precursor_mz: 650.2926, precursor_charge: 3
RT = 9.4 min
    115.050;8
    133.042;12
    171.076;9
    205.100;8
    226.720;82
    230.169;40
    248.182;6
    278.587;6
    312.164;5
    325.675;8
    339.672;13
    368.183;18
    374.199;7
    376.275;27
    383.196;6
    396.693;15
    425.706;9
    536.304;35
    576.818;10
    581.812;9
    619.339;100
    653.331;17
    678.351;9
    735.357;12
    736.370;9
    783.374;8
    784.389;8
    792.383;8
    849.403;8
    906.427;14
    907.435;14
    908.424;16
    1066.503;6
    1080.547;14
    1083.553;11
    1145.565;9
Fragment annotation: 376.275 y1, 536.304 y2, 735.357 b7, 792.383 b8, 849.403 b9, 906.427 b10, 133.042 immonium C(cam), 230.169 cleaved tag, 736.370 b7 isotope, 907.435 b10 isotope, 908.424 b10 2nd isotope
Match: [TMT6plex]-GYGGGGGGGGC[Carbamidomethyl]TMDC[Carbamidomethyl]K[TMT6plex]
Est. probability: 0.90
Mods: a TMT 6/10/11-plex tag on the N-terminus, carbamidomethylation on C11, carbamidomethylation on C15 and a TMT 6/10/11-plex tag on K16 | Molecular formula: C72[13C]8H127N21[15N]2O27S3 | Calculated monoisotopic mass: 1947.8643 Da | Precursor error: -4.3 ppm | Matched intensity: 33% | Backbone bonds with an ion: 6 of 15 | Neutral mass: 1947.856 Da

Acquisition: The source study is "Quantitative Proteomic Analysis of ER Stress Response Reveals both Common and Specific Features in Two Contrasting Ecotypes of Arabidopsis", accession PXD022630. Sample organism: Arabidopsis thaliana. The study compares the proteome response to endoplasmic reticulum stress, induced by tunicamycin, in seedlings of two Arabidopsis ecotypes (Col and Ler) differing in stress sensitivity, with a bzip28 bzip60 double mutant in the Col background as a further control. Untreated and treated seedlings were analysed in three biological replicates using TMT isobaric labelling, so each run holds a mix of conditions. The sample: material: whole seedlings. The proteins underwent trypsin digestion. Mass spectrometer: Q Exactive. Fragmentation method: HCD.